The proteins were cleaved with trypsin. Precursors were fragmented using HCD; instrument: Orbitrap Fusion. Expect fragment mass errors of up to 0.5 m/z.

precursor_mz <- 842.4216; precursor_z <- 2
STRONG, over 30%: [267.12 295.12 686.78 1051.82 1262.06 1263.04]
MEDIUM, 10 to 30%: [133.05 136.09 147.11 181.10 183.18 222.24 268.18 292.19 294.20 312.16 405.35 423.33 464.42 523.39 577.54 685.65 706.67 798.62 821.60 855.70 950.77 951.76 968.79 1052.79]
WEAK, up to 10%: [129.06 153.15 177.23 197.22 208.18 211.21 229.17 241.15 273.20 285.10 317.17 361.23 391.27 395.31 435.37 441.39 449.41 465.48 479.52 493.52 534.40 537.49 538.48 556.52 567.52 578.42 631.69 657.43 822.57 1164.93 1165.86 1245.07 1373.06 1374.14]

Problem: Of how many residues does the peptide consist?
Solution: Number of residues: 14.

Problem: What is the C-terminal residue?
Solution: K, that is, lysine.

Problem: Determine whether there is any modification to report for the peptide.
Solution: No.

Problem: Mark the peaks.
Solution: 147.11 [y1+] | 294.20 [y2+] | 464.42 [y4+] | 577.54 [y5+] | 706.67 [y6+] | 821.60 [y7+] | 950.77 [y8+] | 1051.82 [y9+] | 1164.93 [y10+] | 1262.06 [y11+] | 631.69 [y11++] | 295.12 [b2+] | 423.33 [b3+] | 686.78 [y12-H2O++] | 405.35 [b3-H2O+] | 267.12 [a2+] | 395.31 [a3+] | 136.09 [imm(Y)] | 465.48 [y4+ M+1] | 578.42 [y5+ M+1] | 822.57 [y7+ M+1] | 951.76 [y8+ M+1] | 1052.79 [y9+ M+1] | 1165.86 [y10+ M+1] | 1263.04 [y11+ M+1]

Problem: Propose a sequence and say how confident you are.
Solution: MYQPLTEDEIGLFK
Chance of being right: 99%

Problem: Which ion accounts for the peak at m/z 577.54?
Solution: The peak at m/z 577.54 is the ion y5+, which here means the last 5 residues (IGLFK), charge 1+.